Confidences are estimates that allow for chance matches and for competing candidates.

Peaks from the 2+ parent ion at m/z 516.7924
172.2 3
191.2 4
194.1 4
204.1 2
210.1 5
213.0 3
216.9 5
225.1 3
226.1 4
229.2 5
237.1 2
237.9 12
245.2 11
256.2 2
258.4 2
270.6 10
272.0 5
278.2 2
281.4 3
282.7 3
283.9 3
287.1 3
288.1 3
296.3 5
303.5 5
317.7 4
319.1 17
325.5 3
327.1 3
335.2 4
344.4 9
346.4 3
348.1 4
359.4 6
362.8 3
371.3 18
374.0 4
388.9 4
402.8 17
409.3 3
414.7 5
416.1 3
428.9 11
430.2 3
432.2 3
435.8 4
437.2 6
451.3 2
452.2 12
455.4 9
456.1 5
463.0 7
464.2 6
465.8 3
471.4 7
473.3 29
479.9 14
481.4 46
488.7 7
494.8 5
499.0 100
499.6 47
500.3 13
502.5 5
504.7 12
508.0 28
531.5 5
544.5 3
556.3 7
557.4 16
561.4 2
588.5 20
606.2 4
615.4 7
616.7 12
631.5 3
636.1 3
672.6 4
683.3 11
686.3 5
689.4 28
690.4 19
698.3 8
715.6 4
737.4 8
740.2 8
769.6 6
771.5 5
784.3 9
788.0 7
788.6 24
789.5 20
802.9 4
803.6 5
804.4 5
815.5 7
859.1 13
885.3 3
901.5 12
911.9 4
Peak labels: y2-NH3 = 229.2, b2 = 245.2, prec-H2O++ = 508.0, y7 = 689.4, y8 = 788.6, y9 = 901.5
Peptide candidates: {"MLVTGVEGVK": "99%"}
Mods: none
Intensity explained: 12%
Bonds covered: 3 of 9
From protein: V-type ATP synthase beta chain (ntpB, A0A136WD19)
Taxon: Anaerotignum neopropionicum
Precursor neutral mass: 1031.570 Da
Order not fixed by the main ion series: T4-K10

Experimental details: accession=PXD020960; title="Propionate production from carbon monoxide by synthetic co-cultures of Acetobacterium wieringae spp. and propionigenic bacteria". Species listed for the study: Acetobacterium wieringae and Anaerotignum neopropionicum DSM 3847. The sample: strain: Acetobacterium wieringae strain JM + Anaerotignum neopropionicum DSM 3847; material: cell pellet; treatment: carbon monoxide with 20 mM acetate; medium: basal medium with 1 mM formate, 0.1 g/L yeast extract, 20 mM acetate, CO/N2/CO2 (50:30:20) headspace; time: day 15; extract: SDS lysate, in-gel trypsin digest; fraction: gel slice 2. Proteolysis: trypsin. How were the spectra acquired? On LTQ Orbitrap, using CID. Fragments were measured at unit resolution, so match them within 0.5 m/z.